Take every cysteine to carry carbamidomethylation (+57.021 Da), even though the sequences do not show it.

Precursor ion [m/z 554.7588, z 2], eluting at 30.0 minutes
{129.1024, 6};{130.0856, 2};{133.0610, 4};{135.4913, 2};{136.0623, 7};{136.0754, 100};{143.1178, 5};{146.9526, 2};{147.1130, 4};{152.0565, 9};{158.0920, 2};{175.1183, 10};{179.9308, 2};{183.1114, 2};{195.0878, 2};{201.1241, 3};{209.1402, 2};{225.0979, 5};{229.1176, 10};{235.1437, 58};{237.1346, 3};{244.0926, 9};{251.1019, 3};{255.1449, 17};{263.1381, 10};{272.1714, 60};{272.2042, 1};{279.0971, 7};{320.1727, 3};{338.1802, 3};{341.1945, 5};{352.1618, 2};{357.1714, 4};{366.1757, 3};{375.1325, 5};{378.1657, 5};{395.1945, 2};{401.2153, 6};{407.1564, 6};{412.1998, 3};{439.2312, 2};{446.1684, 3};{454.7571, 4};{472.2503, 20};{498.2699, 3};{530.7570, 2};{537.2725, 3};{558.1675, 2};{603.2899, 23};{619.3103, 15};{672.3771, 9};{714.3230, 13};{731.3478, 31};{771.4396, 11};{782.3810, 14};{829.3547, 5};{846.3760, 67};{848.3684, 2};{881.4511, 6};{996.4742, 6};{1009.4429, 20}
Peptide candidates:
- VYDQMAEPR: confident, 99%
Modifications: none | Elemental formula: C47H73N13O16S | Theoretical neutral mass: 1107.5019 Da | Error: +1.0 ppm | Explained intensity: 75% | Cleavages seen: 8 of 8 | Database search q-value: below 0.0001 | Neutral mass: 1107.503 Da
Annotated peaks: 136.0754 (immonium Y); 846.3760 (y7); 272.1714 (y2); 235.1437 (a2); 731.3478 (y6); 603.2899 (y5); 472.2503 (y4); 1009.4429 (y8); 255.1449 (y2-NH3); 714.3230 (y6-NH3); 263.1381 (b2); 175.1183 (y1); 244.0926 (int(DQ)); 279.0971 (int(YD)); 407.1564 (int(YDQ)); 401.2153 (y3); 829.3547 (y7-NH3); 378.1657 (b3); 375.1325 (int(DQM)); 357.1714 (y6-H2O²⁺); 251.1019 (int(YD-CO)); 366.1757 (y6²⁺); 446.1684 (int(DQMA)); 158.0920 (y1-NH3)

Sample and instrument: The origin of the sample is Cupriavidus metallidurans CH34. Proteins were cut into peptides with trypsin. Measured on Orbitrap Exploris 480 (HCD).